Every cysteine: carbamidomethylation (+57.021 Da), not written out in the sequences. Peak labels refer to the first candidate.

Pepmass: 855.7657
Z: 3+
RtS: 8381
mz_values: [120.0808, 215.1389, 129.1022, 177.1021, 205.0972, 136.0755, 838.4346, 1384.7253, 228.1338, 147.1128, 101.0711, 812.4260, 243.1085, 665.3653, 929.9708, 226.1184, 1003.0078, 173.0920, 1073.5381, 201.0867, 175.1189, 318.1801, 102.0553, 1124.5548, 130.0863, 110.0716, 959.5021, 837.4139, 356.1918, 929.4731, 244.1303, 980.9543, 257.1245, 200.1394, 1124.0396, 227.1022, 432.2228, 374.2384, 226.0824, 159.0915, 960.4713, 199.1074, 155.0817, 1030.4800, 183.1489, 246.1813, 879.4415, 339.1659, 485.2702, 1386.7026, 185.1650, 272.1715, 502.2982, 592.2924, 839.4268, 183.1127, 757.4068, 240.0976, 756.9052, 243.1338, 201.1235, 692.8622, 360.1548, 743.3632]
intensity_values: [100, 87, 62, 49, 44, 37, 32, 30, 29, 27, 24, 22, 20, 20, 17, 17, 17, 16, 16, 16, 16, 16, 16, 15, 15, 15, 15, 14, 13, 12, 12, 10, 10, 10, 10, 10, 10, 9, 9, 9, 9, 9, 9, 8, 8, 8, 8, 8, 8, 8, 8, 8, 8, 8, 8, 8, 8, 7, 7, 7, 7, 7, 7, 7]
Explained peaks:
| m/z | ion |
|---|---|
| 120.08 | imm. F |
| 215.14 | internal TL |
| 129.10 | y1-H2O |
| 177.10 | a2 |
| 205.10 | b2 |
| 136.08 | imm. Y |
| 1384.73 | y11 |
| 228.13 | internal LN |
| 147.11 | y1 |
| 101.07 | imm. Q |
| 812.43 | y6 |
| 243.11 | internal NQ |
| 665.37 | y5 |
| 929.97 | y15++ M+1 |
| 1003.01 | y16++ |
| 1073.54 | y8 |
| 318.18 | b3 |
| 102.06 | imm. E |
| 130.09 | y1-NH3 |
| 959.50 | y7 |
| 356.19 | internal LNQ |
| 929.47 | y15++ |
| 244.13 | internal DK |
| 257.12 | internal QQ |
| 200.14 | internal LN-CO |
| 1124.04 | y18++ |
| 432.22 | b4 |
| 374.24 | y3 |
| 199.11 | internal PT |
| 246.18 | y2 |
| 485.27 | y4-NH3 |
| 502.30 | y4 |
| 757.41 | y12++ M+1 |
| 756.91 | y12++ |
| 692.86 | y11++ |
Hits:
- GFLNQFTEDKPTLNFFYQQVK as its M+1 isotope	75%
- GFLNQ[Deamidated]FTEDKPTLNFFYQQVK	15%
- none of these	10%
Protein's organism: Homo sapiens | Observed mass: 2564.275 Da (M+1 peak)

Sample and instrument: This sample is of Homo sapiens origin. Conditions of this sample: strain: primary erythroid progenitor (CFU-E) cells; material: whole cell lysate; clinical group: healthy donor; treatment: unstimulated, growth factor deprived; method: label-free LC-MS/MS, Q Exactive. The protease used was trypsin. Fragmentation: HCD.